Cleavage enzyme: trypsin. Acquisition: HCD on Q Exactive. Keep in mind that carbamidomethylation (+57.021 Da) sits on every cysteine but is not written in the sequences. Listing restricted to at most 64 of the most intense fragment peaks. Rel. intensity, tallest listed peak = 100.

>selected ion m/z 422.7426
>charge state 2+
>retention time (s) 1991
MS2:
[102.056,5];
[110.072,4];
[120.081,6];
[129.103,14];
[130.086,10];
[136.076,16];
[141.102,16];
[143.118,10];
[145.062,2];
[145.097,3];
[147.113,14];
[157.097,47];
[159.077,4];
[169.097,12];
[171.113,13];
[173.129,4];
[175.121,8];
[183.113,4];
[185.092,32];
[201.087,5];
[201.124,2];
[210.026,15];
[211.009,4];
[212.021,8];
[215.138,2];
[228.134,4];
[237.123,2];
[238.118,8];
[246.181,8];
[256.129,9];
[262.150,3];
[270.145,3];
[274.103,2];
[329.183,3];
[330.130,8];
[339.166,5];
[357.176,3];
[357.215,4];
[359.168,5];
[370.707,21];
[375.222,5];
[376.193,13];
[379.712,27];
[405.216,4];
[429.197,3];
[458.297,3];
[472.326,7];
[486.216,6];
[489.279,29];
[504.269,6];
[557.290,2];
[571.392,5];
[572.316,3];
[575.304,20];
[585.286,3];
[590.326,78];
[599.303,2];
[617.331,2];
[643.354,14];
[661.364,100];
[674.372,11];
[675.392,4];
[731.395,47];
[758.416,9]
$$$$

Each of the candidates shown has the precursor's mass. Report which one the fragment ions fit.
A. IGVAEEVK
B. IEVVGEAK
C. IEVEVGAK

The peptide is IGVAEEVK (A). b and y ions with a match: 9 for A, 2 for B and 2 for C.

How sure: 0.99
Labelled peaks: 102.056 (immonium E); 129.103 (y1-H2O); 130.086 (y1-NH3); 143.118 (a2); 147.113 (y1); 171.113 (b2); 228.134 (internal-GVA); 246.181 (y2); 330.130 (internal-AEE); 357.176 (internal-GVAE); 357.215 (y3-H2O); 375.222 (y3); 429.197 (internal-VAEE); 504.269 (y4); 557.290 (y5-H2O); 575.304 (y5); 599.303 (b6); 674.372 (y6); 731.395 (y7)